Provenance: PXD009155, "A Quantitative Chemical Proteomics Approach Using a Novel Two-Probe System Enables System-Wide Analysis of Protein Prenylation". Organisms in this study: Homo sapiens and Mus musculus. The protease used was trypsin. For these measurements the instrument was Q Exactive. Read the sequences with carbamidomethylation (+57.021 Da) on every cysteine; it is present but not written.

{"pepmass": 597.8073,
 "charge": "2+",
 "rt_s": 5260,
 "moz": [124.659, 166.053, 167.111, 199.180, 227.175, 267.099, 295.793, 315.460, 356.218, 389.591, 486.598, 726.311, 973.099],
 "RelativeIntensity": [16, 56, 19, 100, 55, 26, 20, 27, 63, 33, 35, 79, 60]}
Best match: ILELPFASGTM(ox)
Confidence in the match: confident
PTMs: oxidation on M11
Molecular formula: C54H87N11O17S
Mass error: -0.1 ppm
Explained intensity: 64%
Backbone bonds with an ion: 5 of 10
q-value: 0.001
Peptide ends: one end was not made by the enzyme
Order not shown by the fragments: P5-G9
Identified fragments:
y1: 166.053
a2: 199.180
b2: 227.175
y2: 267.099
b3: 356.218
y7: 726.311